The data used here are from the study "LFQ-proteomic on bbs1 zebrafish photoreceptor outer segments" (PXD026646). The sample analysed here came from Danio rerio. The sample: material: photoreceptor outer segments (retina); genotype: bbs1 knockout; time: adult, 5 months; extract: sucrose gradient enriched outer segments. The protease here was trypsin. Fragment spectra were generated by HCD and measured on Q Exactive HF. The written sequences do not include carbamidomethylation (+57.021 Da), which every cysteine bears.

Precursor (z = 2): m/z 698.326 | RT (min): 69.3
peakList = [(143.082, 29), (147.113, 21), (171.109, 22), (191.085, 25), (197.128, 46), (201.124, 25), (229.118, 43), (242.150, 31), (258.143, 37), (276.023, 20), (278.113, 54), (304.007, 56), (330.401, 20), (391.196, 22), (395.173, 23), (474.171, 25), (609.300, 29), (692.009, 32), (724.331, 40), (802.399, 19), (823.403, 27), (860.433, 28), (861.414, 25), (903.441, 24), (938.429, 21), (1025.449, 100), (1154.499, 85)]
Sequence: AAVESDVDFWEK
Confidence: near certain
Calculated monoisotopic mass: 1394.6354 Da
Explained intensity: 53%
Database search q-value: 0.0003
Source protein: Peroxisomal biogenesis factor 5 isoform X1 (pex5, A0AC58HFT8)
Position in protein: 302-313
Taxon: Danio rerio
Measured neutral mass: 1394.637 Da
Order not fixed by the main ion series: F9-E11
Peak identities: 1025.45 = y8; 1154.50 = y9; 229.12 = int VE; 724.33 = y5; 258.14 = y2-18; 242.15 = b3; 609.30 = y4; 143.08 = b2; 823.40 = y6; 201.12 = int VE-28; 938.43 = y7; 147.11 = y1